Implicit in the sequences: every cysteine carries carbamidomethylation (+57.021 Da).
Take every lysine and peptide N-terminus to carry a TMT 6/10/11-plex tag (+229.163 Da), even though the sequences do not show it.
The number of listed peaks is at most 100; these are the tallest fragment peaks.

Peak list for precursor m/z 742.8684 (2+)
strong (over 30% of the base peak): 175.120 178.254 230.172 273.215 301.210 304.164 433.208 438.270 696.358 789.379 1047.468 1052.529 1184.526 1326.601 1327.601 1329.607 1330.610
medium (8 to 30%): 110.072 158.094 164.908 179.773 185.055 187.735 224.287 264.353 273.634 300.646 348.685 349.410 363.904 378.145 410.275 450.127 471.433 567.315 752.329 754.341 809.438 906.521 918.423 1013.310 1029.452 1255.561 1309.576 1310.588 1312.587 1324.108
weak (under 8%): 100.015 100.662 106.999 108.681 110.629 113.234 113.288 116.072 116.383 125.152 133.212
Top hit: AHEEIQDEER
Estimated confidence: confident
Calculated monoisotopic mass: 1483.7106 Da
Precursor error: +7.8 ppm
Explained intensity: 55%
Bond coverage: 8 of 9
Protein: Major facilitator superfamily MFS_1 (Dhaf_1170, B8G114)
Protein's organism: Desulfitobacterium hafniense
Observed mass: 1483.722 Da
Order not shown by the fragments: Q6-D7
Peak annotations: {"y1": 175.120, "y2": 304.164, "y3": 433.208, "y6": 789.379, "y7": 918.423, "y8": 1047.468, "y9": 1184.526, "b1": 301.210, "b2": 438.270, "b3": 567.315, "b4": 696.358, "b5": 809.438, "b7": 1052.529, "y1-NH3": 158.094, "y8-H2O": 1029.452, "a1": 273.215, "a2": 410.275, "immonium H": 110.072, "cleaved tag": 230.172}

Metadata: Species: Desulfitobacterium hafniense DCB-2. Protein cleavage by trypsin. Fragment spectra were generated by HCD and measured on Orbitrap Fusion Lumos.